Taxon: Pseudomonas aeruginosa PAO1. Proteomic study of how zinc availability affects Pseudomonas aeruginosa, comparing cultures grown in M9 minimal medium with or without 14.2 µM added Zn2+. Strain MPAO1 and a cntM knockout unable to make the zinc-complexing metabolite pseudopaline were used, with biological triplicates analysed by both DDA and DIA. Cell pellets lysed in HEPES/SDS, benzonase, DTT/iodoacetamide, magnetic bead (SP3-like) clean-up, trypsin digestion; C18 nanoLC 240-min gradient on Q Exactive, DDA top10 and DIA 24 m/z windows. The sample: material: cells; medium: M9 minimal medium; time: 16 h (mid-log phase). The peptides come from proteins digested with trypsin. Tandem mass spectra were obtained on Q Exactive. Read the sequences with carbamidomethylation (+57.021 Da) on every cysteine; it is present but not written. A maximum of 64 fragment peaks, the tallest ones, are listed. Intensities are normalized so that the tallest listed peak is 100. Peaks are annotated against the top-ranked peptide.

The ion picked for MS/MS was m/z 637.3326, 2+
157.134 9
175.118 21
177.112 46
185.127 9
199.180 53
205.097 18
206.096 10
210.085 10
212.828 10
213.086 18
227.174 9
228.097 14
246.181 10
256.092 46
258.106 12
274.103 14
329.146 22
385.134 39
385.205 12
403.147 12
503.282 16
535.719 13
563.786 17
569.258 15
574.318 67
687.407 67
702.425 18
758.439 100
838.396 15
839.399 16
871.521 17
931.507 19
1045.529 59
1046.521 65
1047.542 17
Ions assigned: 246.181 = y2 | 503.282 = y4 | 574.318 = y5 | 687.407 = y6 | 758.439 = y7 | 871.521 = y8 | 274.103 = b3 | 403.147 = b4 | 256.092 = b3-H2O | 385.134 = b4-H2O | 569.258 = b6-H2O | 157.134 = internal LA-CO | 185.127 = internal LA | 258.106 = internal EQ | 329.146 = internal AEQ | 385.205 = internal AIAE
Leading candidate: DGTELAIAEQVK, almost certain, 99%
Mods: none | Molecular formula: C54H92N14O21 | Theoretical neutral mass: 1272.6561 Da | Matched intensity: 51% | Bond coverage: 7 of 11 | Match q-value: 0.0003 | Protein match: Amidohydrolase-related domain-containing protein (PA3170, Q9HZ64) | Protein's organism: Pseudomonas aeruginosa | Neutral mass: 1272.651 Da